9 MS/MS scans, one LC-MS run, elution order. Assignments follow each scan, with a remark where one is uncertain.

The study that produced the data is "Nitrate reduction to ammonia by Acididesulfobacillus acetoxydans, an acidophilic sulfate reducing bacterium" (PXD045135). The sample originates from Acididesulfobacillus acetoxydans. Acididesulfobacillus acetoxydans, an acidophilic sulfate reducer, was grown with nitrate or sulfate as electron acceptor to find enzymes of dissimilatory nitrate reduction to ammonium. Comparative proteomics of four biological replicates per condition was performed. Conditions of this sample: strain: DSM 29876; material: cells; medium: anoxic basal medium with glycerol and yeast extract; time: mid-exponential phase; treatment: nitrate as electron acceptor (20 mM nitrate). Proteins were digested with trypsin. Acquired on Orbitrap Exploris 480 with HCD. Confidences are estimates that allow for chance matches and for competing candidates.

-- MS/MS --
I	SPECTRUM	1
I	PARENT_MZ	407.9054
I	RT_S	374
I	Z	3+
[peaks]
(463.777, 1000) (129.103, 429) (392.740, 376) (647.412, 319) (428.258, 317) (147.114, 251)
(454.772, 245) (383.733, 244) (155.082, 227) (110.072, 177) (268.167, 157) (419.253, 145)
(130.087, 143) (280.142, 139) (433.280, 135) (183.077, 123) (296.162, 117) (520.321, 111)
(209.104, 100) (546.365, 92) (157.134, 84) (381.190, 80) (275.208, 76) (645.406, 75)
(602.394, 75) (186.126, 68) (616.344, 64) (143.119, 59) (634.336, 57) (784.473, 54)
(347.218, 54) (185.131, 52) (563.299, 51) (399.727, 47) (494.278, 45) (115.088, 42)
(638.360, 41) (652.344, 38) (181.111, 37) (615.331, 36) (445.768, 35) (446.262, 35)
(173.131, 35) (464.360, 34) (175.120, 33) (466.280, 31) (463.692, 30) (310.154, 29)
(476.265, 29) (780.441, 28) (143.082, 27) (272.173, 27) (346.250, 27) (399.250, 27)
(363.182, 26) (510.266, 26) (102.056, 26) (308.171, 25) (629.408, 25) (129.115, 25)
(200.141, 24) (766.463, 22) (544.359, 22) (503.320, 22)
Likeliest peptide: [Glu->pyro-Glu]-EAIAAHTLSAKK
Certainty: medium
Peak assignments: 147.11: y1; 275.21: y2; 346.25: y3; 433.28: y4; 546.37: y5; 647.41: y6; 784.47: y7; 392.74: y7^2+; 428.26: y8^2+; 463.78: y9^2+; 520.32: y10^2+; 347.22: y10^3+; 183.08: b2; 296.16: b3; 129.10: y1-H2O; 130.09: y1-NH3; 629.41: y6-H2O; 766.46: y7-H2O; 383.73: y7-H2O^2+; 419.25: y8-H2O^2+; 454.77: y9-H2O^2+; 155.08: a2; 268.17: a3; 115.09: internal-AA-CO; 143.08: internal-AA; 157.13: internal-AI-CO; 181.11: internal-AH-CO; 185.13: internal-AI; 200.14: internal-AK; 209.10: internal-AH; 280.14: internal-AAH; 310.15: internal-AHT; 381.19: internal-AAHT; 102.06: immonium E; 110.07: immonium H

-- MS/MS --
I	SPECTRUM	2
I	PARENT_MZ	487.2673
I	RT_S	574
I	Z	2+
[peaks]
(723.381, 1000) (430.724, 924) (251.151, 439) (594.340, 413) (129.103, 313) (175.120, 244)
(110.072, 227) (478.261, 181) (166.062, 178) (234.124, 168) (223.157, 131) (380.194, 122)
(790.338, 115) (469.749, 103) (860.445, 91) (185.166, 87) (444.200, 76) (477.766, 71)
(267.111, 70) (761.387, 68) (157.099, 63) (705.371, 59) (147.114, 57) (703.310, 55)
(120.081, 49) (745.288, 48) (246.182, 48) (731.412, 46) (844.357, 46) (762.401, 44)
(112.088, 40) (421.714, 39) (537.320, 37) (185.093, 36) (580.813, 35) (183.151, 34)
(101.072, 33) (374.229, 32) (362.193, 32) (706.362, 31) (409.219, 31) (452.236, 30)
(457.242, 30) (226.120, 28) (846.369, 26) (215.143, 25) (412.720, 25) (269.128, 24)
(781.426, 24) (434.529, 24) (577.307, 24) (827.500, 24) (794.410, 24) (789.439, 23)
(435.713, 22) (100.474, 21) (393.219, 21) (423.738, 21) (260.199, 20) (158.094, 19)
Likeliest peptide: LHEGKFSR
Certainty: high
Elemental formula: C43H68N14O12 | Calculated monoisotopic mass: 972.5141 Da | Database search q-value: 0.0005
Peak assignments: 175.12: y1; 409.22: y3; 537.32: y4; 594.34: y5; 723.38: y6; 362.19: y6^2+; 860.45: y7; 430.72: y7^2+; 251.15: b2; 380.19: b3; 158.09: y1-NH3; 577.31: y5-NH3; 705.37: y6-H2O; 706.36: y6-NH3; 421.71: y7-H2O^2+; 223.16: a2; 478.26: precursor-H2O^2+; 267.11: internal-HE; 110.07: immonium H; 112.09: immonium R-NH3; 120.08: immonium F

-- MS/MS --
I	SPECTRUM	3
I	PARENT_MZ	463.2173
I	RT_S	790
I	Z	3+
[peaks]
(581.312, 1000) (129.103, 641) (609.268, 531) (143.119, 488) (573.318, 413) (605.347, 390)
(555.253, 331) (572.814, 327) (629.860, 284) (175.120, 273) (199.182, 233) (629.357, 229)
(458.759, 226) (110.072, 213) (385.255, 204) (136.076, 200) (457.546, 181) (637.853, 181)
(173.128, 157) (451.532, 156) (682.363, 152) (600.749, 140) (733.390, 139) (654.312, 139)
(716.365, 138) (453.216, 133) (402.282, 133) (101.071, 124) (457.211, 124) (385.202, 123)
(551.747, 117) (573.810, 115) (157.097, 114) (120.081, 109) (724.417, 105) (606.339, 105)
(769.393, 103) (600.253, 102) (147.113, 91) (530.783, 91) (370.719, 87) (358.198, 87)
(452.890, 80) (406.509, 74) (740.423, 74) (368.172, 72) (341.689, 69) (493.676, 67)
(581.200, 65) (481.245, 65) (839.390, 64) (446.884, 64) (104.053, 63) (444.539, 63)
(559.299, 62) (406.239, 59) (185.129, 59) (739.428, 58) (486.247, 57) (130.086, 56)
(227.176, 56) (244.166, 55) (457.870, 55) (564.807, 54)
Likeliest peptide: GIDAFNSQDKVR and a calcium ion in place of two protons (+37.947 Da), position not fixed by the fragments
Certainty: low
Peak assignments: 175.12: y1; 402.28: y3; 555.25: y4; 551.75: y9^2+; 368.17: y9^3+; 609.27: y10^2+; 406.51: y10^3+; 385.26: y3-NH3; 600.25: y10-H2O^2+; 600.75: y10-NH3^2+; 143.12: a2; 457.21: precursor-H2O^3+; 457.55: precursor-NH3^3+; 101.07: immonium Q; 120.08: immonium F

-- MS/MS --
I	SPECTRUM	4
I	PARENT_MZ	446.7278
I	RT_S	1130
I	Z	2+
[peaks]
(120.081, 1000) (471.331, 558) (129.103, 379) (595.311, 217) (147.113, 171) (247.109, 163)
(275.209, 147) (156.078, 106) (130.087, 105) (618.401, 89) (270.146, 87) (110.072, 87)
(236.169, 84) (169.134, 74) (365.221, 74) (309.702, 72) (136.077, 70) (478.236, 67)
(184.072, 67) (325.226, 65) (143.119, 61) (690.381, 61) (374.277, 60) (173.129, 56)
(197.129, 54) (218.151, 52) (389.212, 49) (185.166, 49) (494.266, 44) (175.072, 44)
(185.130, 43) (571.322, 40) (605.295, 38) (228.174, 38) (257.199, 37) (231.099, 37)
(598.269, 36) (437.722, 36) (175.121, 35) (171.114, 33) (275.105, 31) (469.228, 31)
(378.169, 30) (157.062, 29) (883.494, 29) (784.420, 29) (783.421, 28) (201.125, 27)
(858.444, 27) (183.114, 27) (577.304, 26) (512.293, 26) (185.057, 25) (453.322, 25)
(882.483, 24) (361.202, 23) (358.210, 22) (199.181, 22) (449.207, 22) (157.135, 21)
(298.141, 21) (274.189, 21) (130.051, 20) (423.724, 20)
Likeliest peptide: DS[Dehydrated]LTEFAK
Certainty: low
Runners-up: D[Dehydrated]SLTEFAK (very low)
The site of the modification is ambiguous.
Peak assignments under the best match: 147.11: y1; 218.15: y2; 365.22: y3; 494.27: y4; 595.31: y5; 389.21: y7^2+; 185.06: b2; 298.14: b3; 129.10: y1-H2O; 130.09: y1-NH3; 201.13: y2-NH3; 577.30: y5-H2O; 690.38: y6-H2O; 157.06: a2; 270.15: a3; 437.72: precursor-H2O^2+; 378.17: internal-TEF; 449.21: internal-TEFA; 120.08: immonium F

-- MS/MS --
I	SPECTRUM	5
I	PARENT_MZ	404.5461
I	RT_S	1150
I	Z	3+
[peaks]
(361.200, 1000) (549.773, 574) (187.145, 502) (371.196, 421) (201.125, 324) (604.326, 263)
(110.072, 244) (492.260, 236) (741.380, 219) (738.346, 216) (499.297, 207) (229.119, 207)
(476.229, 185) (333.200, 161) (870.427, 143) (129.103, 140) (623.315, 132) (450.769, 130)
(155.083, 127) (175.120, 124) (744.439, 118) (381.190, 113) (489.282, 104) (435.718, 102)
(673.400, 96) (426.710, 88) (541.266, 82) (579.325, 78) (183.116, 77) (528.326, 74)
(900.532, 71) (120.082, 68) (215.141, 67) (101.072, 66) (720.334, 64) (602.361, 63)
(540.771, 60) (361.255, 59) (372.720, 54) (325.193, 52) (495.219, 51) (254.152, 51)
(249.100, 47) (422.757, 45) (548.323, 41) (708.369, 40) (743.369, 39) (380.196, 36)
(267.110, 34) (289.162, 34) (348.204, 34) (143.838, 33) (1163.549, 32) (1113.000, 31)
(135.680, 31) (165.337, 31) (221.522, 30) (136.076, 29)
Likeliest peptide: LDLEHKDWR
Certainty: high
Elemental formula: C54H82N16O16 | Calculated monoisotopic mass: 1210.6095 Da | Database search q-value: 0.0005
Peak assignments: 175.12: y1; 361.20: y2; 476.23: y3; 604.33: y4; 741.38: y5; 371.20: y5^2+; 870.43: y6; 435.72: y6^2+; 492.26: y7^2+; 549.77: y8^2+; 229.12: b2; 426.71: y6-H2O^2+; 540.77: y8-H2O^2+; 541.27: y8-NH3^2+; 201.13: a2; 249.10: internal-EH-H2O; 267.11: internal-EH; 380.20: internal-LEH; 381.19: internal-HKD; 110.07: immonium H

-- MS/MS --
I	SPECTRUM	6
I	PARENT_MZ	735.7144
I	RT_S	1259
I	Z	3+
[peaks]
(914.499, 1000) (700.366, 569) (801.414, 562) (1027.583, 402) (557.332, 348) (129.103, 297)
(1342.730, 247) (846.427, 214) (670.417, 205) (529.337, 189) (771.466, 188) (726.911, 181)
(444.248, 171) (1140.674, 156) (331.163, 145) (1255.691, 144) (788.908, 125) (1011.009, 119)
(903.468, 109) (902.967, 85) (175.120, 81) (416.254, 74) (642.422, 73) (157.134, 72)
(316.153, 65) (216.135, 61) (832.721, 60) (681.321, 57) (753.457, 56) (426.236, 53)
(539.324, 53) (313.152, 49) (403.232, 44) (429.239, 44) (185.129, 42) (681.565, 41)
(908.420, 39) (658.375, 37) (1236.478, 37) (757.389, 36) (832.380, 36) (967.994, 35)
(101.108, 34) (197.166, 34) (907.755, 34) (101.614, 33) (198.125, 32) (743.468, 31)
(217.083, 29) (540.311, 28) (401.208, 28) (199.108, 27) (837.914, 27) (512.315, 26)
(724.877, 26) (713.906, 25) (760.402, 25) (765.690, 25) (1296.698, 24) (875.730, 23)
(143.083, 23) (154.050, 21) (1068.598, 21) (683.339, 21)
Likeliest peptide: ALSELN[Deamidated]GASGEEKPVRDYLR
Certainty: fairly high
Elemental formula: C94H153N27O34 | Calculated monoisotopic mass: 2204.1073 Da | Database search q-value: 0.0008
Peak assignments: 175.12: y1; 724.88: y12^2+; 760.40: y13^2+; 788.91: y14^2+; 846.43: y15^2+; 902.97: y16^2+; 1011.01: y18^2+; 185.13: b2; 401.21: b4; 757.39: b8; 837.91: y15-NH3^2+; 157.13: a2; 101.11: immonium K; 903.47: y16^2+ M+1

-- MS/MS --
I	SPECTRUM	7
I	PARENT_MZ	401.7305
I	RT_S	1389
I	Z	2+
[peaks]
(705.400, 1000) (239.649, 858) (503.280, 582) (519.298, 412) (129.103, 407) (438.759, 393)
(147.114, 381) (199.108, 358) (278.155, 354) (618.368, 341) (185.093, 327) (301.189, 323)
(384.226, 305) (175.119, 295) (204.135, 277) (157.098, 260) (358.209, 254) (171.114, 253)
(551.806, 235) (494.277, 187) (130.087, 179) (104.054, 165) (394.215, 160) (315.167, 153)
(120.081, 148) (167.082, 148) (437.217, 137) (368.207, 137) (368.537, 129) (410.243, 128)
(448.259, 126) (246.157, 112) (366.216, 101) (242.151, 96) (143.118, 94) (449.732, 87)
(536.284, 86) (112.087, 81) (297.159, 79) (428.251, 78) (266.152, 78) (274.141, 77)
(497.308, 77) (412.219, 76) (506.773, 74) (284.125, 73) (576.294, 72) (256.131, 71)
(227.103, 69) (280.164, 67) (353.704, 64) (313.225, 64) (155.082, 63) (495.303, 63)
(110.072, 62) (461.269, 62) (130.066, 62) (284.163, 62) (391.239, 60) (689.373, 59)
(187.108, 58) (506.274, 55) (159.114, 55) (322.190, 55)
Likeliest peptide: PSVAGIMK
Certainty: high
Elemental formula: C35H63N9O10S | Calculated monoisotopic mass: 801.4419 Da | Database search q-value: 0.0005
Peak assignments: 147.11: y1; 278.16: y2; 391.24: y3; 448.26: y4; 519.30: y5; 618.37: y6; 705.40: y7; 185.09: b2; 284.16: b3; 412.22: b5; 129.10: y1-H2O; 130.09: y1-NH3; 167.08: b2-H2O; 266.15: b3-H2O; 157.10: a2; 384.23: a5; 242.15: internal-AGI; 315.17: internal-SVAG; 104.05: immonium M

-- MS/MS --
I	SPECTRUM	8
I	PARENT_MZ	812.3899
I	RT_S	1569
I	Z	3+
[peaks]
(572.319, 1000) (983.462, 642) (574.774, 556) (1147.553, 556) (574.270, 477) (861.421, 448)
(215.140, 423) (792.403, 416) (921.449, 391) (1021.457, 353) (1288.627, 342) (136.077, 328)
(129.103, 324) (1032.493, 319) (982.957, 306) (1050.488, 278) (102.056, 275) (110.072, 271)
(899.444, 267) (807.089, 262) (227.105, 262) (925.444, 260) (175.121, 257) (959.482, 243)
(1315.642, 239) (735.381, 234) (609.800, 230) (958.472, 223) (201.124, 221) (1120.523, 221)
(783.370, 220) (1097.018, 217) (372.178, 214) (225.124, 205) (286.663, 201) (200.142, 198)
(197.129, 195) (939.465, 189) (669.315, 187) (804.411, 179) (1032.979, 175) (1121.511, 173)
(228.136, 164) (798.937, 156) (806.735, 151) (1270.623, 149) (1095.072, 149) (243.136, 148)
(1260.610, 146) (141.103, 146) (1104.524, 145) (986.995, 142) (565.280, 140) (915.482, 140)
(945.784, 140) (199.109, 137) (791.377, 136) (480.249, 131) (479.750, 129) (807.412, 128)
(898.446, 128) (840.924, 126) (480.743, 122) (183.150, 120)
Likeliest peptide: ELEVDQGVEVPAPEEGYPAAGTR, carrying a sodium ion in place of a proton (+21.982 Da) at an undetermined site
Certainty: fairly high
Peak assignments: 175.12: y1; 572.32: y6; 286.66: y6^2+; 735.38: y7; 792.40: y8; 921.45: y9; 1050.49: y10; 1147.55: y11; 574.27: y11^2+; 609.80: y12^2+; 1315.64: y13; 783.37: y15^2+; 861.42: y17^2+; 925.44: y18^2+; 982.96: y19^2+; 1032.49: y20^2+; 1097.02: y21^2+; 243.14: b2; 372.18: b3; 1021.46: b9; 1120.52: b10; 1288.63: b12; 565.28: y11-H2O^2+; 225.12: b2-H2O; 1270.62: b12-H2O; 102.06: a1; 215.14: a2; 1260.61: a12; 197.13: internal-VP; 199.11: internal-PE-CO; 227.11: internal-PE; 136.08: immonium Y; 574.77: y11^2+ M+1; 983.46: y19^2+ M+1

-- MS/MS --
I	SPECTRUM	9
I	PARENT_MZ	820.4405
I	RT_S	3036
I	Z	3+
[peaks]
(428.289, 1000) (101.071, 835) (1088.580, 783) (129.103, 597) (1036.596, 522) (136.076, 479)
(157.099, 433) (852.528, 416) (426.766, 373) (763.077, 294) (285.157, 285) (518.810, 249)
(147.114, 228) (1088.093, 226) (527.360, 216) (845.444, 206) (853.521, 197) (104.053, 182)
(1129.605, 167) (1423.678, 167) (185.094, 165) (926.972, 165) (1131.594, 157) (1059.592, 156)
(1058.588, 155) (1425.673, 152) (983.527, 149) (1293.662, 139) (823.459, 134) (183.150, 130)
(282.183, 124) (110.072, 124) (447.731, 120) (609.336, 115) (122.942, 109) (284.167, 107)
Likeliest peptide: GVQPLLDAVVDYMPSPLDVPAIK, carrying a sodium ion in place of a proton (+21.982 Da) at an undetermined site
Certainty: low
Peak assignments: 147.11: y1; 428.29: y4; 527.36: y5; 852.53: y8; 426.77: y8^2+; 1036.60: y10; 518.81: y10^2+; 1088.09: y20^2+; 157.10: b2; 285.16: b3; 1129.61: b11; 1423.68: b13; 129.10: a2; 185.09: internal-PS; 282.18: internal-PAI; 101.07: immonium Q; 104.05: immonium M; 136.08: immonium Y